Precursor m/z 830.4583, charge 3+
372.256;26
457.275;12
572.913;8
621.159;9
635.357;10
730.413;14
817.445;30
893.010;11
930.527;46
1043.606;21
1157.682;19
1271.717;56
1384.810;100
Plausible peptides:
* TVVDQYGQTILDLLLSETQPKK, 0.90
Modified residues: none; Monoisotopic mass: 2488.3425 Da; Error: +4.3 ppm; Explained intensity: 81%; Cleavages seen: 7 of 21; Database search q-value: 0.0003
Peak annotations: 372.256 y_3+, 730.413 y_6+, 817.445 y_7+, 930.527 y_8+, 1043.606 y_9+, 1271.717 y_11+, 1384.810 y_12+

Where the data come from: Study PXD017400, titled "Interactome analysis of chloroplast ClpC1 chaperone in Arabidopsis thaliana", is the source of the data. The analysed material came from Arabidopsis thaliana. Strep-Tactin XT affinity purification, SDS-PAGE, 6 gel slices per lane, in-gel trypsin digestion, nanoLC C18 100 min gradient, Q Exactive data-dependent MS/MS. Experimental condition: material: rosette leaf, StrepTactin affinity eluate. Protease for the digest: trypsin. Spectra from Q Exactive.